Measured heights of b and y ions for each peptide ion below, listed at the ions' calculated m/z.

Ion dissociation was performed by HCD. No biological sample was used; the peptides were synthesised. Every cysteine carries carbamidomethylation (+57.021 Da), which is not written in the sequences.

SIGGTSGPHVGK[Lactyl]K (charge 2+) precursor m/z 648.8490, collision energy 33
147.113 514 "y1", 201.123 207 "b2", 258.145 218 "b3", 315.166 48 "b4", 347.229 38 "y2", 369.219 29 "y6^2+", 397.730 114 "y7^2+", 404.250 184 "y3", 416.214 21 "b5", 441.246 84 "y8^2+"
491.769 57 "y9^2+", 503.246 28 "b6", 503.319 150 "y4", 520.280 86 "y10^2+", 548.791 421 "y11^2+", 605.333 42 "y12^2+", 737.430 138 "y6", 794.379 49 "b9", 794.452 238 "y7", 881.484 331 "y8"
893.448 62 "b10", 950.469 140 "b11", 982.532 116 "y9", 1039.553 125 "y10", 1096.575 999 "y11"

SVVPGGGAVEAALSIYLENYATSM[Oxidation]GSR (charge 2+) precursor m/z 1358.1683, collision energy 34
175.119 999 "y1", 187.108 847 "b2", 625.330 367 "b8", 1002.431 501 "y9", 1131.474 466 "y10", 1407.621 991 "y12", 1607.737 417 "y14"

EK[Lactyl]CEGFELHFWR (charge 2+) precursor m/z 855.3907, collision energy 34
175.119 785 "y1", 330.166 289 "b2", 361.198 461 "y2", 508.267 560 "y3", 645.326 564 "y4", 758.410 414 "y5", 887.452 326 "y6", 1034.521 192 "y7", 1091.542 999 "y8", 1220.585 598 "y9"

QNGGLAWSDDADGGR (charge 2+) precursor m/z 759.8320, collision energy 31
175.119 999 "y1", 232.140 38 "y2", 243.109 189 "b2", 289.162 440 "y3", 300.130 77 "b3", 353.144 9 "y7^2+", 470.236 191 "b5", 475.226 816 "y5", 489.699 11 "y9^2+", 525.218 60 "y10^2+"
581.760 132 "y11^2+", 590.253 310 "y6", 705.280 249 "y7", 792.312 609 "y8", 978.391 774 "y9", 1049.428 500 "y10", 1162.512 261 "y11", 1219.534 60 "y12", 1276.555 227 "y13", 1390.598 9 "y14"

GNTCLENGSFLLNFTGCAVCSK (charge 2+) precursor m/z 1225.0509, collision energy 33
147.113 71 "y1", 172.072 120 "b2", 234.145 181 "y2", 273.119 233 "b3", 394.175 999 "y3", 493.244 349 "y4", 564.281 304 "y5", 724.312 134 "y6", 781.333 633 "y7", 882.381 521 "y8"
1029.449 356 "y9", 1143.492 607 "y10", 1256.576 442 "y11", 1369.660 303 "y12", 1516.729 271 "y13", 1660.782 222 "y15"

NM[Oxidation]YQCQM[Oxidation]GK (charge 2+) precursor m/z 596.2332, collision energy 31
147.113 76 "y1", 204.134 166 "y2", 262.086 999 "b2", 351.170 231 "y3", 425.149 159 "b3", 465.694 71 "y7^2+", 479.228 202 "y4", 553.208 42 "b4"

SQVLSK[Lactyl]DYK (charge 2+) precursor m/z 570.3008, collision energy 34
147.113 140 "y1", 216.098 999 "b2", 310.176 229 "y2", 315.166 242 "b3", 425.203 151 "y3", 515.282 12 "b5", 625.319 119 "y4", 712.351 521 "y5", 825.435 625 "y6", 924.504 631 "y7"

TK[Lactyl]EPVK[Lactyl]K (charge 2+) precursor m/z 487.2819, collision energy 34
147.113 253 "y1", 272.179 26 "y4^2+", 302.171 661 "b2", 347.229 710 "y2", 431.214 338 "b3", 436.758 92 "y6^2+", 446.297 119 "y3", 528.266 17 "b4", 543.350 999 "y4", 627.335 39 "b5"
672.393 585 "y5", 827.451 16 "b6", 872.509 106 "y6"

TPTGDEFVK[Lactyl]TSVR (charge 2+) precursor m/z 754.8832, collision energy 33
175.119 278 "y1", 199.108 454 "b2", 274.187 36 "y2", 300.155 105 "b3", 357.177 64 "b4", 361.219 179 "y3", 462.267 355 "y4", 472.204 115 "b5", 601.246 57 "b6", 655.833 22 "y11^2+"
662.383 671 "y5", 704.359 330 "y12^2+", 748.315 39 "b7", 761.452 525 "y6", 847.383 43 "b8", 908.520 599 "y7", 1037.563 508 "y8", 1047.499 60 "b9", 1152.589 258 "y9", 1209.611 978 "y10"
1310.659 999 "y11", 1407.711 47 "y12"

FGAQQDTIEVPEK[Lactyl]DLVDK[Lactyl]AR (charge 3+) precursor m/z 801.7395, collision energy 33
175.119 168 "y1", 205.097 38 "b2", 246.156 117 "y2", 276.134 33 "b3", 404.193 100 "b4", 446.272 361 "y3", 532.251 82 "b5", 544.801 32 "y8^2+", 561.299 515 "y4", 647.278 92 "b6"
657.849 919 "y10^2+", 660.367 452 "y5", 707.383 45 "y11^2+", 748.326 165 "b7", 773.452 409 "y6", 861.410 138 "b8", 888.479 743 "y7", 990.453 236 "b9", 1088.595 569 "y8", 1089.521 72 "b10"
1217.637 226 "y9", 1314.690 999 "y10", 1413.758 38 "y11"

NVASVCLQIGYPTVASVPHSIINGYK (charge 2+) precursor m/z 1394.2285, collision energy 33
214.119 177 "b2", 285.156 231 "b3", 481.241 110 "y4", 594.325 122 "y5", 631.287 100 "b6", 744.371 130 "b7", 794.441 129 "y7", 872.429 113 "b8", 1028.552 999 "y9", 1285.690 100 "y12"
1582.859 233 "y15", 1802.944 180 "y17"

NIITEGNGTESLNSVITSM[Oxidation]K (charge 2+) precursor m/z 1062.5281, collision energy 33
147.113 128 "y1", 228.134 999 "b2", 294.148 127 "y2", 341.218 292 "b3", 381.180 220 "y3", 442.266 87 "b4", 482.228 537 "y4", 595.312 306 "y5", 694.380 75 "y6", 781.412 131 "y7"
895.455 129 "y8", 1008.539 66 "y9", 1095.571 156 "y10", 1224.614 70 "y11", 1325.662 69 "y12", 1382.683 84 "y13", 1496.726 70 "y14", 1553.748 117 "y15", 1682.790 41 "y16", 1783.838 57 "y17"